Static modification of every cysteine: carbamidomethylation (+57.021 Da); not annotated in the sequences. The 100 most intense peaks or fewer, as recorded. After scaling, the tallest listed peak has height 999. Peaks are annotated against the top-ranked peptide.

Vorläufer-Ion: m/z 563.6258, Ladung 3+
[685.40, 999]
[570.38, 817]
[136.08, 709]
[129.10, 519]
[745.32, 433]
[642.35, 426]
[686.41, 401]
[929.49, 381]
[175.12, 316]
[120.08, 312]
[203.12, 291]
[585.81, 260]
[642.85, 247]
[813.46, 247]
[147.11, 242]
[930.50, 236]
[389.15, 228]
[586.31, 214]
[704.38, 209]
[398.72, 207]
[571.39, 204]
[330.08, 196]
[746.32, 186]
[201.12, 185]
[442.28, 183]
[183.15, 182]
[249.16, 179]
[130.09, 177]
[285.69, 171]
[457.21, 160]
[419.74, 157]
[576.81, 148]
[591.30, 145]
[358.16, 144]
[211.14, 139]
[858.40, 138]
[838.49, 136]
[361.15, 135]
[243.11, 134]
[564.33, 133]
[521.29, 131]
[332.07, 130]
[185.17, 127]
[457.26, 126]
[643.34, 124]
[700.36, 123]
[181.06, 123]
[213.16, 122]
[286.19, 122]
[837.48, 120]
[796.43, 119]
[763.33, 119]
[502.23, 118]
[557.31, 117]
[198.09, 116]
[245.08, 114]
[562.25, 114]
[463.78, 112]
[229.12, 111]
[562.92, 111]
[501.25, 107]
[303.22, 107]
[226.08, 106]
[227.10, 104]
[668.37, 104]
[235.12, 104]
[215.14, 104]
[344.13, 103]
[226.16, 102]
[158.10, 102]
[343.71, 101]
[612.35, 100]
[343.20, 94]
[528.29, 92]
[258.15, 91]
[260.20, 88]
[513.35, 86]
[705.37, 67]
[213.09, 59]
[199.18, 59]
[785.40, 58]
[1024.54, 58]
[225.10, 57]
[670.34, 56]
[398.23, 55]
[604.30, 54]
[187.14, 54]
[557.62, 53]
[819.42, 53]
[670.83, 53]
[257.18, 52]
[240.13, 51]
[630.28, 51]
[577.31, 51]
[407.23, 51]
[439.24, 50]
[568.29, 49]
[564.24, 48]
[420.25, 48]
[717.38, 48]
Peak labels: 147.11 is y1+, 303.22 is y2+, 513.35 is y4+, 257.18 is y4++, 570.38 is y5+, 285.69 is y5++, 685.40 is y6+, 343.20 is y6++, 813.46 is y7+, 407.23 is y7++, 463.78 is y8++, 521.29 is y9++, 585.81 is y10++, 642.35 is y11++, 243.11 is b2+, 763.33 is b6+, 129.10 is y1-H2O+, 130.09 is y1-NH3+, 668.37 is y6-NH3+, 796.43 is y7-NH3+, 398.72 is y7-NH3++, 1024.54 is y9-NH3+, 576.81 is y10-H2O++, 225.10 is b2-H2O+, 226.08 is b2-NH3+, 389.15 is b3-NH3+, 501.25 is b4-H2O+, 502.23 is b4-NH3+, 630.28 is b5-H2O+, 745.32 is b6-H2O+, 858.40 is b7-H2O+, 557.62 is parent-H2O+++, 183.15 is internal PI-CO, 201.12 is internal DL-CO, 211.14 is internal PI, 229.12 is internal DL, 245.08 is internal ED, 358.16 is internal IED, 136.08 is Y immonium, 286.19 is y5++ M+1, 577.31 is y10-H2O++ M+1, 586.31 is y10++ M+1, 642.85 is y11++ M+1, 643.34 is y11++ M+2, 686.41 is y6+ M+1, 746.32 is b6-H2O+ M+1
Sequence: QNYIEDLQN[Deamidated]GPIRK (confidence 99%)
Chemical formula: C73H117N21O25
Intensity explained: 59%
Protein: RNA/RNP complex-1-interacting phosphatase (DUSP11, O75319)
Neutral mass: 1687.856 Da

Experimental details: Sample organism: Homo sapiens. Recorded for this sample: treatment: SP1 motif DNA; method: label-free; digestion: trypsin and LysC. The digestion used trypsin. Note that fragmentation was by HCD.